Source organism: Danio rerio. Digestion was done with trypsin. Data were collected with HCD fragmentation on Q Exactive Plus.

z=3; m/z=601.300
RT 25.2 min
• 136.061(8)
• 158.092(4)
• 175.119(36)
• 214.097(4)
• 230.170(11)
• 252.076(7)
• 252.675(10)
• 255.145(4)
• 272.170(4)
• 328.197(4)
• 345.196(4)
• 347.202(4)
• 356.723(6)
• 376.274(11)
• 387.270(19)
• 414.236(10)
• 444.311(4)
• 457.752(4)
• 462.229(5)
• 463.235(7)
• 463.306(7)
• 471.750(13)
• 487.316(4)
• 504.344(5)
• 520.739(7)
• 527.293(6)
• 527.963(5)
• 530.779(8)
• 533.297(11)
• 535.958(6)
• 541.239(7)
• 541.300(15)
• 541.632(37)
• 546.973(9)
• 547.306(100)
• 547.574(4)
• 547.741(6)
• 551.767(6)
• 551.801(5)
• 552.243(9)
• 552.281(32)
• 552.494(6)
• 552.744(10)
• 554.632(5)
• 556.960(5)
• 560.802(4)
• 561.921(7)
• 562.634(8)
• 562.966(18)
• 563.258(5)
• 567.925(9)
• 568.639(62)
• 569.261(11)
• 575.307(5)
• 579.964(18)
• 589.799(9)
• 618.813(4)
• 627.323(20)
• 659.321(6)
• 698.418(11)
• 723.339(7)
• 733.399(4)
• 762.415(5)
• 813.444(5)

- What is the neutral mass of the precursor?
  1800.878 Da; that is (m/z − 1.00728) times 3.

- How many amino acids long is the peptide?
  It contains 12 residues.

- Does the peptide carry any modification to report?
  Yes, it carries a TMT 6/10/11-plex tag on the N-terminus, phosphorylation on S3 and oxidation on M8.

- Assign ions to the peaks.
  175.119 = y1, 387.270 = y3, 762.415 = y6, 487.316 = b2, 520.739 = b6++, 158.092 = y1-NH3, 698.418 = y6-CH4SO, 813.444 = y7-CH4SO, 356.723 = b4-H3PO4++, 414.236 = b5-H3PO4++, 471.750 = b6-H3PO4++, 659.321 = b9-H3PO4++, 568.639 = precursor-H3PO4+++, 579.964 = precursor-CH4SO+++, 230.170 = intact tag

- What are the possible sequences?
  [TMT6plex]-TRS[Phospho]RDDLM[Oxidation]DLVR
Confidence: 90%
Not ruled out: [TMT6plex]-T[Phospho]RSRDDLM[Oxidation]DLVR, probability 10%
The peaks do not settle the modification site.

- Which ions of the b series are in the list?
  b2 and b6.

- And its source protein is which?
  Lipolysis-stimulated lipoprotein receptor (lsr, A0A0R4IPT5), residues 498 to 509.

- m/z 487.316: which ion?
  m/z 487.316 is due to b2, that is, the first 2 residues (TR), charge 1+.